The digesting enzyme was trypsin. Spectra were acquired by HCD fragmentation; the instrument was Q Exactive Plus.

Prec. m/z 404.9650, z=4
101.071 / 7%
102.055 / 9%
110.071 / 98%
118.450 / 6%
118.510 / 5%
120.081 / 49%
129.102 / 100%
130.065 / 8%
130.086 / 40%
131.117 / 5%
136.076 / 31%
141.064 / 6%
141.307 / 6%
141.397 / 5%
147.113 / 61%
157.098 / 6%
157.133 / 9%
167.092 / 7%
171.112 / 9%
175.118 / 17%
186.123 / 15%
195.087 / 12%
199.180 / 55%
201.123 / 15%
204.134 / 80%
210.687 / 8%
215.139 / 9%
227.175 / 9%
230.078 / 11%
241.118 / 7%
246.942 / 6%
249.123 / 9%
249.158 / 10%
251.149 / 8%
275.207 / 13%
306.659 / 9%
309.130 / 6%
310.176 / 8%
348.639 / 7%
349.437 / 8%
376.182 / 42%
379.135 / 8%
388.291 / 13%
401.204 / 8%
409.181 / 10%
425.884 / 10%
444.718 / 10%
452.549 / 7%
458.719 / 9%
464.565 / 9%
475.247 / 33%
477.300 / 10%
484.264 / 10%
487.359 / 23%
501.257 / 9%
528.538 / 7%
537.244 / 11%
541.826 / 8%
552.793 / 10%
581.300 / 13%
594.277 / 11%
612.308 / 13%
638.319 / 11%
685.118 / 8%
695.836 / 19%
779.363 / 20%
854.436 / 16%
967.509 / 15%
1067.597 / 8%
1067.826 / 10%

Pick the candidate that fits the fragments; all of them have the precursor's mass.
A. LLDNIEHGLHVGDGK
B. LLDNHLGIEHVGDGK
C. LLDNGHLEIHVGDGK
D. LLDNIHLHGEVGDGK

LLDNGHLEIHVGDGK (C).

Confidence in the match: 99%
Matched peaks:
102.055: imm E
110.071: imm H
129.102: y1-H2O
130.086: y1-NH3
147.113: y1
157.098: int. VG
167.092: int. GH-CO
186.123: y2-H2O
195.087: int. GH
199.180: a2
204.134: y2
227.175: b2
230.078: int. DN
251.149: int. HL
306.659: y6^2
309.130: int. NGH
376.182: y4
409.181: int. HVGD
425.884: y12^3
475.247: y5
484.264: y9^2
552.793: y10^2
581.300: y11^2
612.308: y6
638.319: y12^2
695.836: y13^2
854.436: y8
967.509: y9